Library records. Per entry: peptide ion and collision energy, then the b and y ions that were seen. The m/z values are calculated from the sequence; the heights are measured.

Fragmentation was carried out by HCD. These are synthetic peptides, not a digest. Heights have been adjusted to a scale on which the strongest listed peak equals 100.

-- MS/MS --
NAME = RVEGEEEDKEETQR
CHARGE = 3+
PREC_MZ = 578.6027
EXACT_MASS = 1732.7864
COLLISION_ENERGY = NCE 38
mass      Rel. Int. ion
=============================
175.119   20        y1+
256.177   6         b2+
286.145   5         b5++
303.178   7         y2+
350.667   4         b6++
385.219   14        b3+
395.706   20        y6++
404.225   27        y3+
442.241   8         b4+
453.220   10        y7++
533.268   53        y4+
571.283   39        b5+
601.270   15        b10++
662.310   100       y5+
700.326   40        b6+
790.405   15        y6+
829.369   30        b7+
905.432   13        y7+
944.396   49        b8+

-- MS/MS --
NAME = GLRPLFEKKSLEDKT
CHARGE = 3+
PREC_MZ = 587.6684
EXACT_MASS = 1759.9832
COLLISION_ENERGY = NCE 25
mass      Rel. Int. ion
=============================
120.066   18        y1+
171.113   2         b2+
248.160   27        y2+
327.214   9         b3+
363.187   22        y3+
407.235   3         b7++
410.724   18        y7++
471.282   4         b8++
474.772   44        y8++
492.230   4         y4+
535.329   50        b9++
537.351   8         b5+
539.293   3         y9++
578.846   11        b10++
605.314   6         y5+
612.827   3         y10++
635.388   15        b11++
684.419   14        b6+
692.346   29        y6+
699.909   60        b12++
717.896   4         y12++
757.422   100       b13++
813.462   48        b7+
820.441   15        y7+
821.470   31        b14++
941.557   19        b8+

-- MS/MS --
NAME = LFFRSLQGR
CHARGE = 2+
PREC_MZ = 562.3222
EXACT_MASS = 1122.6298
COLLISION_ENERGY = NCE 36
mass      Rel. Int. ion
=============================
175.119   89        y1+
232.140   20        y2+
261.160   48        b2+
358.712   6         y6++
360.199   17        y3+
432.246   25        y7++
473.283   21        y4+
505.780   13        y8++
560.315   100       y5+
564.329   20        b4+
651.361   13        b5+
764.445   20        b6+
892.504   29        b7+
949.525   38        b8+

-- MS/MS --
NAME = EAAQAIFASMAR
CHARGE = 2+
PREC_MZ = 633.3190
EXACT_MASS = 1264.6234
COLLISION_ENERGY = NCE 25
mass      Rel. Int. ion
=============================
175.119   3         y1+
201.087   9         b2+
246.156   11        y2+
272.124   8         b3+
377.197   9         y3+
400.183   9         b4+
464.229   23        y4+
471.220   21        b5+
497.761   5         y9++
533.279   7         y10++
535.266   33        y5+
584.304   13        b6+
682.334   100       y6+
731.372   2         b7+
795.418   67        y7+
802.409   3         b8+
866.455   76        y8+
889.441   2         b9+
994.514   18        y9+
1065.551  12        y10+

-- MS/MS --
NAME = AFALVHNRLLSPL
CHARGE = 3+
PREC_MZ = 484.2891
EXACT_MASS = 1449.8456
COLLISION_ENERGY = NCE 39
mass      Rel. Int. ion
=============================
132.102   6         y1+
219.113   54        b2+
229.155   100       y2+
290.150   28        b3+
316.187   12        y3+
403.234   8         b4+
455.256   21        b8++
475.283   9         y8++
511.798   7         b9++
568.340   5         b10++
611.856   2         b11++
639.361   1         b6+
698.456   4         y6+
812.499   19        y7+
949.558   27        y8+
1022.589  1         b9+
1048.626  11        y9+
1161.710  2         y10+

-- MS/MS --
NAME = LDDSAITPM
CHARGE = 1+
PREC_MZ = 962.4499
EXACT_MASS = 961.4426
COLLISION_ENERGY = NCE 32
mass      Rel. Int. ion
=============================
150.058   3         y1+
229.118   12        b2+
247.111   100       y2+
344.145   30        b3+
348.159   48        y3+
431.177   15        b4+
502.214   60        b5+
615.298   8         b6+
716.346   11        b7+

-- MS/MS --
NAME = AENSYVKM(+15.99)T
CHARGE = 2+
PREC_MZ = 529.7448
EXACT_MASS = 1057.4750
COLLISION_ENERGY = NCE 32
mass      Rel. Int. ion
=============================
120.066   13        y1+
201.087   100       b2+
267.101   36        y2+
315.130   18        b3+
395.196   91        y3+
402.162   9         b4+
494.264   48        y4+
565.225   4         b5+
657.328   34        y5+
664.294   5         b6+
744.360   26        y6+
858.403   46        y7+
987.445   3         y8+

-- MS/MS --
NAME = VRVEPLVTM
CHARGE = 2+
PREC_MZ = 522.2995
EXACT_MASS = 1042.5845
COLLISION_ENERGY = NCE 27
mass      Rel. Int. ion
=============================
150.058   23        y1+
251.106   72        y2+
256.177   1         b2+
291.174   3         b5++
347.716   3         b6++
350.174   2         y3+
355.245   1         b3+
397.250   7         b7++
447.774   16        b8++
484.288   8         b4+
560.311   2         y5+
694.425   40        b6+
793.493   100       b7+
894.541   21        b8+

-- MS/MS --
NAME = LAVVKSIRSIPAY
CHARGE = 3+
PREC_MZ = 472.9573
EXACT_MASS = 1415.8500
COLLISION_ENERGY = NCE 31
mass      Rel. Int. ion
=============================
182.081   100       y1+
185.128   37        b2+
253.118   6         y2+
284.197   33        b3+
350.171   11        y3+
383.265   6         b4+
434.292   4         b8++
477.808   15        b9++
517.803   4         y9++
534.350   44        b10++
567.338   2         y10++
582.877   15        b11++
598.392   1         b6+
616.872   3         y11++
618.395   30        b12++
652.390   5         y12++
706.388   1         y6+
711.476   1         b7+
819.472   1         y7+
906.504   3         y8+
954.609   4         b9+
1034.599  2         y9+
1067.693  4         b10+
1133.668  1         y10+

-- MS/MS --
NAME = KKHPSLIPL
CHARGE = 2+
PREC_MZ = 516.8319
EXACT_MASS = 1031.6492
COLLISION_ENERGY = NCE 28
mass      Rel. Int. ion
=============================
132.102   1         y1+
229.155   100       y2+
257.197   3         b2+
342.239   2         y3+
346.216   1         b6++
394.256   4         b3+
402.758   8         b7++
451.285   6         b8++
491.309   1         b4+
578.341   1         b5+
639.408   2         y6+
691.425   4         b6+
804.509   60        b7+
904.561   1         y8+

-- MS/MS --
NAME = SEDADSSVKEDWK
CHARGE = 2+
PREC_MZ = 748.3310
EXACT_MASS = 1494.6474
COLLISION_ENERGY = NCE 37
mass      Rel. Int. ion
=============================
147.113   60        y1+
217.082   100       b2+
332.109   70        b3+
333.192   76        y2+
448.219   30        y3+
577.262   35        y4+
640.294   26        y11++
705.357   45        y5+
804.425   29        y6+
978.489   37        y8+
1093.516  31        y9+
1163.470  21        b11+

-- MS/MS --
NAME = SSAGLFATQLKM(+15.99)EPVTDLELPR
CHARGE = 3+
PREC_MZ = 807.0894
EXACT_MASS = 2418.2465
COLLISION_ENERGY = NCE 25
mass      Rel. Int. ion
=============================
175.071   11        b2+
175.119   6         y1+
272.172   16        y2+
303.130   26        b4+
385.256   9         y3+
416.214   25        b5+
514.298   11        y4+
520.293   39        y9++
563.282   11        b6+
626.324   8         b12++
627.382   11        y5+
634.320   8         b7+
690.845   20        b13++
722.379   18        y12++
739.371   11        b14++
742.409   17        y6+
778.921   26        y13++
788.906   12        b15++
842.951   11        y14++
843.457   58        y7+
893.474   34        y15++
928.993   59        y16++
1002.527  100       y17++
1018.006  10        b19++
1039.578  47        y9+
1059.069  17        y18++
1087.580  28        y19++
1123.099  15        y20++
1380.683  12        b13+